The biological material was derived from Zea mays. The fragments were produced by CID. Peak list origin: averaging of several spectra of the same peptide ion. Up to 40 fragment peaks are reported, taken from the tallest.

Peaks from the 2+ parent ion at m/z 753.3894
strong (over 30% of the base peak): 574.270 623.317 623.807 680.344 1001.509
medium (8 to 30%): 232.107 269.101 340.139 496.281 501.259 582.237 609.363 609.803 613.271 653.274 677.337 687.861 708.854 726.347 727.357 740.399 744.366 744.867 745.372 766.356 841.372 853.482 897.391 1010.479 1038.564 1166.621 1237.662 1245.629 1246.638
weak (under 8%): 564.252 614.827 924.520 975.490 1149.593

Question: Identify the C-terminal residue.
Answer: Alanine, symbol A.

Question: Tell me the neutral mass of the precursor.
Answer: It is 1504.764 Da, since (m/z − 1.00728) × 2 gives that value.

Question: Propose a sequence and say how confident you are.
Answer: MHAQNAIMLHVLGA
Confidence: very high

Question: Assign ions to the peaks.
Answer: 496.281 = y5, 609.363 = y6, 740.399 = y7, 853.482 = y8, 924.520 = y9, 1038.564 = y10, 1166.621 = y11, 1237.662 = y12, 687.861 = y13(2+), 269.101 = b2, 340.139 = b3, 582.237 = b5, 653.274 = b6, 766.356 = b7, 897.391 = b8, 1010.479 = b9, 574.270 = b10(2+), 623.807 = b11(2+), 680.344 = b12(2+), 708.854 = b13(2+), 1149.593 = y11-NH3, 744.867 = prec-NH3(2+), 745.372 = prec-NH3(2+) isotope